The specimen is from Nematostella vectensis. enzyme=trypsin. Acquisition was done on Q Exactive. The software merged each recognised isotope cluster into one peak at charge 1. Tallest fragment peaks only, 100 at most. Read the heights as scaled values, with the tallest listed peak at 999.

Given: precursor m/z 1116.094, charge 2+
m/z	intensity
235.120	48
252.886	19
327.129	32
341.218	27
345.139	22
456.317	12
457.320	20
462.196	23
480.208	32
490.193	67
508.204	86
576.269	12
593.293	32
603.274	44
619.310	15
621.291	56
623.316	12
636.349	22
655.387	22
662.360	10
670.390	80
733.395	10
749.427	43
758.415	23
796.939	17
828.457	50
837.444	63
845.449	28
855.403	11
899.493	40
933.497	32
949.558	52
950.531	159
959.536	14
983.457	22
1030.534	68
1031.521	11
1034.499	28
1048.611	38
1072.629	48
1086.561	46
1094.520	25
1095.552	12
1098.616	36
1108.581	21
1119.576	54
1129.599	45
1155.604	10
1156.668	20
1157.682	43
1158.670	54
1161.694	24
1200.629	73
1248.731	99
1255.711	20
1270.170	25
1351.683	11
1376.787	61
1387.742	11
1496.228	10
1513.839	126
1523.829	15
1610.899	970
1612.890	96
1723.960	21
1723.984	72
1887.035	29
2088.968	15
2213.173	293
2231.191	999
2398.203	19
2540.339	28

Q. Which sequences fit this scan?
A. EGSAYIPHQSLVSIITNVFR
P(correct): 99%
Also possible: none close

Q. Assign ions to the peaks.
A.
b4-H2O 327.129
b4 345.139
a5 480.208
b5-H2O 490.193
b5 508.204
a6 593.293
b6-H2O 603.274
y5-NH3 619.310
b6 621.291
y5 636.349
PHQSLV internal 662.360
y6 749.427
y14-H2O²⁺ 796.939
b8 855.403
y8 949.558
b9 983.457
y9 1048.611
y10 1161.694
y11 1248.731
b13-H2O 1351.683
y12 1376.787
y13 1513.839
y14 1610.899
y15 1723.984
y16 1887.035
precursor 2231.191

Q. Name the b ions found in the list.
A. b4, b5, b6, b8 and b9.

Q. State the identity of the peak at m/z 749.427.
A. The peak at m/z 749.427 belongs to y6, i.e. the last 6 residues (ITNVFR), charge 1+.